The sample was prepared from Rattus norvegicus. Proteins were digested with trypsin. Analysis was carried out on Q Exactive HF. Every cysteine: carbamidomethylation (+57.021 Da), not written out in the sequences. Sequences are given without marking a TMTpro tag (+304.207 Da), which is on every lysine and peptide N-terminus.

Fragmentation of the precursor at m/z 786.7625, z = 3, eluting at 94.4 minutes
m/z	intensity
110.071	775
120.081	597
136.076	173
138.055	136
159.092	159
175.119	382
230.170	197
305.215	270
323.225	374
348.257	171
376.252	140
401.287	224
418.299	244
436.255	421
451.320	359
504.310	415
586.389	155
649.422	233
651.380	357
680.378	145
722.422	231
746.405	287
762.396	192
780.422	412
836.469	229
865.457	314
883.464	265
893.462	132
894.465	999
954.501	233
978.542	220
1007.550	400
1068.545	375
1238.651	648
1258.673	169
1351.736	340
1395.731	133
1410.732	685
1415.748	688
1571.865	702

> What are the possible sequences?
AQFENILGINAHTEDLLR [firm]

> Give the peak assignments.
  110.071 Imm-H
  120.081 Imm-F
  175.119 y1
  305.215 intact tag
  348.257 a1
  376.252 b1
  401.287 y3
  504.310 b2
  651.380 b3
  746.405 y6
  780.422 b4
  865.457 y7-H2O
  883.464 y7
  894.465 b5
  954.501 y8
  1007.550 b6
  1068.545 y9
  1238.651 y11
  1351.736 y12

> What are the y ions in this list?
y1, y3, y6, y7, y8, y9, y11 and y12.

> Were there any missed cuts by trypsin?
None.